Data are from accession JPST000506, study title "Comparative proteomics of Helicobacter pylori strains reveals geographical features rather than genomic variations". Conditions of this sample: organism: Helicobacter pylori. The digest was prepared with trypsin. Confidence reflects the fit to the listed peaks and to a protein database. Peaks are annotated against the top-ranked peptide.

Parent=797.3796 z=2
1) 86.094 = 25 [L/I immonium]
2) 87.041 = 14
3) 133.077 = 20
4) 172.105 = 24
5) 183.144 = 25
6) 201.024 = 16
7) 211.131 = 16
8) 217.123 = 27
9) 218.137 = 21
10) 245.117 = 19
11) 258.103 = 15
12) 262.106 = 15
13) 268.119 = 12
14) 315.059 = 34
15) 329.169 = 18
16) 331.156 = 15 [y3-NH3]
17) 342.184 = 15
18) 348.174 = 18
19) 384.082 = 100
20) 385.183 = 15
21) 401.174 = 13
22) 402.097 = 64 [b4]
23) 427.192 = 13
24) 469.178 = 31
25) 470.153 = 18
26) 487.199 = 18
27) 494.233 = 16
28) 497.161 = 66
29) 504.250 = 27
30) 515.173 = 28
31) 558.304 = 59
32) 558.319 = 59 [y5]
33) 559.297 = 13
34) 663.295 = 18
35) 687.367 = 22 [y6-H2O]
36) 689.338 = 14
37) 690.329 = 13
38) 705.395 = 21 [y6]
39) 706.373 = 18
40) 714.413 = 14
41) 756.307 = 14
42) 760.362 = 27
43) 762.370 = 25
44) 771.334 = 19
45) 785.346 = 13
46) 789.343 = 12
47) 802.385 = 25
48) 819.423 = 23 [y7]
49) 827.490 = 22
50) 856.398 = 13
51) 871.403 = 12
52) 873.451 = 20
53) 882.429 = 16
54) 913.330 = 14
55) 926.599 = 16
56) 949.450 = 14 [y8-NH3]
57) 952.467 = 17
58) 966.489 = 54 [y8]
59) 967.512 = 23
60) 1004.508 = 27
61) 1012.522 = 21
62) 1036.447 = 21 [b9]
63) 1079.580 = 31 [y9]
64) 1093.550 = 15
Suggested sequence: C[Carbamidomethyl]GN[Ammonia-loss]SLIFNFPLNSK [40%]; alternatively another sequence or form [60%]